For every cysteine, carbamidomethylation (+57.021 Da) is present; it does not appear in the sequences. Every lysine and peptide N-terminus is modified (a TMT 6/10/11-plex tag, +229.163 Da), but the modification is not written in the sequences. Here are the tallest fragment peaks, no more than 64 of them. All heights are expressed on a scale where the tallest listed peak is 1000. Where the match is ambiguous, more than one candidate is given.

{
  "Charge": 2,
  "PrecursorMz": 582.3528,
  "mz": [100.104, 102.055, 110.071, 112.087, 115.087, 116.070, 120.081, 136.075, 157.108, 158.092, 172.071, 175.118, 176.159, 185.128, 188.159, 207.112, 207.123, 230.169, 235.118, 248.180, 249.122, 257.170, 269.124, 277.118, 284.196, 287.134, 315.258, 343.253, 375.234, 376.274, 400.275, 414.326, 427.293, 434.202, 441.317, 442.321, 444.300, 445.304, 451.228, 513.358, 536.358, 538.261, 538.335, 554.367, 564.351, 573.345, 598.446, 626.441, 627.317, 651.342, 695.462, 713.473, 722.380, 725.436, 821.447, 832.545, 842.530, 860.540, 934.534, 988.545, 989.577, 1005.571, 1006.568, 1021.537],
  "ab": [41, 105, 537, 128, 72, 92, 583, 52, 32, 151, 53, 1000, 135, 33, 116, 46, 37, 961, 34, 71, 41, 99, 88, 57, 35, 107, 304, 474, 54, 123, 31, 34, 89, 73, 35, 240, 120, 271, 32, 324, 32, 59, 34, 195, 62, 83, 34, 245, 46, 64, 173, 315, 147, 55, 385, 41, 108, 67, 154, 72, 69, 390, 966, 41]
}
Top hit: IVALSFER (confidence 0.50); alternatively LVAISFER (confidence 0.50)
Precursor neutral mass: 1162.691 Da
Peak assignments, taking the likeliest candidate:
102.055	imm. E
112.087	imm. R-NH3
120.081	imm. F
157.108	y1-H2O
158.092	y1-NH3
175.118	y1
185.128	AL internal
230.169	tag ion
249.122	FE-CO internal
277.118	FE internal
284.196	VAL internal
287.134	y2-NH3
315.258	a1
343.253	b1
414.326	a2
434.202	y3-NH3
442.321	b2
451.228	y3
513.358	b3
538.261	y4
573.345	precursor-H2O++
598.446	a4
626.441	b4
651.342	y5
695.462	b5-H2O
713.473	b5
722.380	y6
821.447	y7
832.545	a6
842.530	b6-H2O
860.540	b6
989.577	b7

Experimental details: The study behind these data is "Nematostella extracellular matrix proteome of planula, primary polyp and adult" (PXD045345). The biological material was derived from Nematostella vectensis. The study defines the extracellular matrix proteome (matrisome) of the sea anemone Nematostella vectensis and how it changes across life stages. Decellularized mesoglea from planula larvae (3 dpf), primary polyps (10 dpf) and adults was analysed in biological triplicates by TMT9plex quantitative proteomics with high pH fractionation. The proteins were cleaved with trypsin. Run on Q Exactive.